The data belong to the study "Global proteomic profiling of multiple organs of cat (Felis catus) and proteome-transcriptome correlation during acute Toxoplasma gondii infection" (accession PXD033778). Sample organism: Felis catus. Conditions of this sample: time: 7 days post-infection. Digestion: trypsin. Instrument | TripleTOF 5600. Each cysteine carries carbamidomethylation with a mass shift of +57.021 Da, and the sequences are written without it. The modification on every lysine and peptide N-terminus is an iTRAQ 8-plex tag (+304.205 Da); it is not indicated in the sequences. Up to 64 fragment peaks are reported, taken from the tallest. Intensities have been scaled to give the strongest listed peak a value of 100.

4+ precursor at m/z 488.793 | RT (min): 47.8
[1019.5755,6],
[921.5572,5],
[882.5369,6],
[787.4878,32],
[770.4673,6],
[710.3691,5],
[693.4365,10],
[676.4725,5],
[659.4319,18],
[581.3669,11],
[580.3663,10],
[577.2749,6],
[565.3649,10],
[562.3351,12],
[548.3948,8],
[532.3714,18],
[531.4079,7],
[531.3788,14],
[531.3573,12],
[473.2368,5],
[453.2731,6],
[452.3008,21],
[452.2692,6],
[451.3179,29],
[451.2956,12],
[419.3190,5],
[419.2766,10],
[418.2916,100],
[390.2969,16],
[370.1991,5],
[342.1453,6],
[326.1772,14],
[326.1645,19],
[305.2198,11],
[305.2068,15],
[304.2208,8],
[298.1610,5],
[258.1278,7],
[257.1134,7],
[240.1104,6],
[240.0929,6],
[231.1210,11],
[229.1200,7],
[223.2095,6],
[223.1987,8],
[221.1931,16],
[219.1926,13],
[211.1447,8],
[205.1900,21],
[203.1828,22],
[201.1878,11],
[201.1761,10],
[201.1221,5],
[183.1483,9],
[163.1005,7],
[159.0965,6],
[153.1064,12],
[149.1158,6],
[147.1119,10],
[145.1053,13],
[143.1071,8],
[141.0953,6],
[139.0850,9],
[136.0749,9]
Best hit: LLQQFPLDLEK (secure)
Calculated mass: 1951.1604 Da | Organism: Felis catus | Neutral mass: 1951.143 Da
Fragment annotation:
ion	m/z
y1	451.3179
y2	580.3663
y3	693.4365
y5	921.5572
b1	418.2916
b2	531.3788
b3	659.4319
b4	787.4878
y2-18	562.3351
y5-18^2+	452.2692
b4-17	770.4673
a1	390.2969
internal FPLD	473.2368